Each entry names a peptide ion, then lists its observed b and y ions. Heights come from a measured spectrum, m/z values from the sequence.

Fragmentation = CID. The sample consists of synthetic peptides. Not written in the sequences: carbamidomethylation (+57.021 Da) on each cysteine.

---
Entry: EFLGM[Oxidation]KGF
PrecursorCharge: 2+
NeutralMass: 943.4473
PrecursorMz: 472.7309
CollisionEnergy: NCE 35
mass_to_charge: [166.086,223.108,249.623,277.118,334.675,351.203,361.681,390.202,408.210,447.224,498.238,555.260,594.259,668.344,779.376]
height: [83,11,6,17,44,72,6,89,11,11,39,100,22,28,78]
assignment: ["y1","y2","y4++","b2","y6++","y3","b6++","b3","y7++","b4","y4","y5","b5","y6","b7"]

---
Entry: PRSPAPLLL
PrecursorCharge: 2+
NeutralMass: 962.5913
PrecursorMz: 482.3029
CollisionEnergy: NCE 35
mass_to_charge: [219.627,245.186,254.161,303.672,360.214,416.756,438.246,509.283,719.420,832.504]
height: [1,6,2,2,22,100,2,9,19,6]
assignment: ["b4++","y2","b2","b6++","b7++","b8++","b4","b5","b7","b8"]

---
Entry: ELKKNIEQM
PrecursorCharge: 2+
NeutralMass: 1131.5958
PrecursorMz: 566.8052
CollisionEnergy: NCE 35
mass_to_charge: [278.117,445.742,492.280,502.284,726.451,762.381,855.493]
height: [20,40,60,100,20,40,40]
assignment: ["y2","y7++","b8++","y8++","b6","y6","b7"]

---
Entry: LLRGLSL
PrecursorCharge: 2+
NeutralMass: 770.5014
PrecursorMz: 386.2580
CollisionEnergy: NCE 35
mass_to_charge: [132.102,219.134,227.175,273.174,277.195,320.711,329.716,332.218,440.298,553.382,640.414,658.425]
height: [12,44,2,5,5,26,100,3,12,75,13,12]
assignment: ["y1","y2","b2","y5++","b5++","b6++","y6++","y3","b4","b5","b6","y6"]

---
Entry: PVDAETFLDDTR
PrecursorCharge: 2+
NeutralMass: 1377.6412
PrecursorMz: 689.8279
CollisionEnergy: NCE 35
mass_to_charge: [197.128,276.167,312.155,383.193,391.194,498.735,506.221,512.235,534.254,591.767,613.283,619.305,641.302,760.351,766.373,867.421,873.435,988.462,996.463,1067.500,1103.489,1182.527,1204.537,1281.596]
height: [5,66,39,29,18,5,38,40,2,9,25,65,12,18,61,100,19,18,42,30,59,95,3,6]
assignment: ["b2","y2","b3","b4","y3","y8++","y4","b5","y9++","y10++","b6","y5","y11++","b7","y6","y7","b8","b9","y8","y9","b10","y10","b11","y11"]

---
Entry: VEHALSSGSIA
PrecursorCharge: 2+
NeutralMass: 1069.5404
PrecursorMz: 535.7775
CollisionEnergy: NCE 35
mass_to_charge: [203.139,229.118,347.193,366.177,391.196,421.722,434.225,437.214,486.243,491.254,521.257,550.298,634.341,637.330,705.378,724.362,781.384,842.437,868.416,981.500]
height: [7,1,3,4,1,1,28,4,6,100,20,25,3,16,3,6,6,1,74,1]
assignment: ["y2","b2","y4","b3","b8++","y9++","y5","b4","y10++","b10++","y6","b5","y7","b6","y8","b7","b8","y9","b9","b10"]

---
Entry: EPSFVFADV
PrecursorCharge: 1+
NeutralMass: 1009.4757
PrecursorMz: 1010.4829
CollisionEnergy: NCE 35
mass_to_charge: [314.135,451.219,461.203,550.287,560.271,697.356,707.340,778.377,784.388,881.440,893.404]
height: [7,15,11,15,67,19,63,100,7,4,96]
assignment: ["b3","y4","b4","y5","b5","y6","b6","b7","y7","y8","b8"]

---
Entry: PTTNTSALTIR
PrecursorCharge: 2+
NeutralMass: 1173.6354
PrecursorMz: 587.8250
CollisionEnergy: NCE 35
mass_to_charge: [175.119,199.108,288.203,300.155,389.251,414.198,488.775,502.335,515.246,539.299,573.372,602.278,660.404,673.315,761.452,786.399,875.495,887.447,976.542,1077.590]
height: [3,16,8,5,35,11,2,30,8,6,35,3,81,3,51,3,44,2,100,22]
assignment: ["y1","b2","y2","b3","y3","b4","y9++","y4","b5","y10++","y5","b6","y6","b7","y7","b8","y8","b9","y9","y10"]

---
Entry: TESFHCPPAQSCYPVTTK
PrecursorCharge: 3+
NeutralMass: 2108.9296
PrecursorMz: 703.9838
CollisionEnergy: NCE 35
mass_to_charge: [231.098,248.160,318.130,349.208,354.700,430.174,434.715,448.277,465.198,478.231,514.219,542.261,545.329,577.779,602.257,621.764,626.306,674.832,708.393,754.847,762.288,783.311,823.377,859.340,868.423,881.372,896.911,931.895,940.427,955.455,956.393,982.419,1027.430,1083.514,1154.551,1155.489,1242.521,1251.604]
height: [10,4,2,11,2,6,4,3,3,22,23,26,51,45,8,34,9,26,7,13,14,29,5,8,49,18,6,30,100,79,40,7,27,23,4,14,3,2]
assignment: ["b2","y2","b3","y3","y6++","b7++","y7++","y4","b4","y8++","b9++","y9++","y5","y10++","b5","b11++","y11++","y12++","y6","y13++","b6","b13++","y14++","b7","y7","b15++","y15++","b16++","y16++","y8","b8","b17++","b9","y9","y10","b10","b11","y11"]

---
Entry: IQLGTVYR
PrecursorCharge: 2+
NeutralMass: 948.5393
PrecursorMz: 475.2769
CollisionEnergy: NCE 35
mass_to_charge: [175.119,242.150,338.182,355.234,412.255,418.735,437.251,538.298,595.320,612.372,708.404,836.462]
height: [3,48,5,16,2,28,4,4,37,2,100,2]
assignment: ["y1","b2","y2","b3","b4","y7++","y3","y4","y5","b6","y6","y7"]